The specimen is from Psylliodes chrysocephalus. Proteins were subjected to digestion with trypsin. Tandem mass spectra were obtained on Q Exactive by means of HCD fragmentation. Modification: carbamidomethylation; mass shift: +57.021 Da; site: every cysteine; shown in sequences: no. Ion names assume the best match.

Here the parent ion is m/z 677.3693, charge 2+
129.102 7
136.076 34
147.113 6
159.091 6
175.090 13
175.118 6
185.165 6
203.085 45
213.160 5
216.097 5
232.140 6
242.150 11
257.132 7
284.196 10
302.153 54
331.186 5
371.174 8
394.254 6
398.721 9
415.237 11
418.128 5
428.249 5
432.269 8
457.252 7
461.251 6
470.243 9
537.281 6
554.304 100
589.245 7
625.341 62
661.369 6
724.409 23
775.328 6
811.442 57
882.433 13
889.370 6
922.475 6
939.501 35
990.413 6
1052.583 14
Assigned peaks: {"y1": 175.12, "y2": 232.14, "y4": 457.25, "y5": 554.30, "y6": 625.34, "y7": 724.41, "y8": 811.44, "y9": 939.50, "y10": 1052.58, "b2": 203.09, "b3": 302.15, "b4": 415.24, "y5-NH3": 537.28, "y9-NH3": 922.48, "y9-H2O^2": 461.25, "a2": 175.09, "int VL-CO": 185.17, "int VL": 213.16, "int QS": 216.10, "int LQ": 242.15, "int VLQS": 428.25}
Possible identities:
  AMVLQSVAPPQGR (prob. 0.99)
Mods: none
Formula: C58H100N18O17S
Precursor mass error: +0.4 ppm
Protein match: RRM domain-containing protein (PSYICH_LOCUS3163, A0A9P0G9Z4)
Measured neutral mass: 1352.724 Da